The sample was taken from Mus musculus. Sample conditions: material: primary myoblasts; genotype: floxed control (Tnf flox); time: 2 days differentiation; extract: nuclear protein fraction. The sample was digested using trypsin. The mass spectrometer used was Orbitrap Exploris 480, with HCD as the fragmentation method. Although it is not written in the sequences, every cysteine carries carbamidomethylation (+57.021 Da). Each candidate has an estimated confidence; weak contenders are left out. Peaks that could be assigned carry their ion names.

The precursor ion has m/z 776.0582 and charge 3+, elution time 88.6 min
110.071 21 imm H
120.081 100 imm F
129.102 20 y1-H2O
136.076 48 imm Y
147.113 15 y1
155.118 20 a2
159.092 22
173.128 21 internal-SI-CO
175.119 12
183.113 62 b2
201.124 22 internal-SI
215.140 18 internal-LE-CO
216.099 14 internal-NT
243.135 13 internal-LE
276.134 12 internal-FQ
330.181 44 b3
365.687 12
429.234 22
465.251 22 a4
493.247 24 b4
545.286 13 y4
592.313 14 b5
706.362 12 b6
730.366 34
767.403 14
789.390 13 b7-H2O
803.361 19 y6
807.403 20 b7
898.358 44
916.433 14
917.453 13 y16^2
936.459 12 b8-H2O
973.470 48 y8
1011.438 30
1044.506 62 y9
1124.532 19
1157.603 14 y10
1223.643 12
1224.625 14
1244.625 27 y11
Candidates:
- (+26)-VGFYVNTFQSIAGLEENFHK (prob. 0.90)
Theoretical neutral mass: 2325.1430 Da
Bonds covered: 13 of 19
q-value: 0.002
Observed mass: 2325.153 Da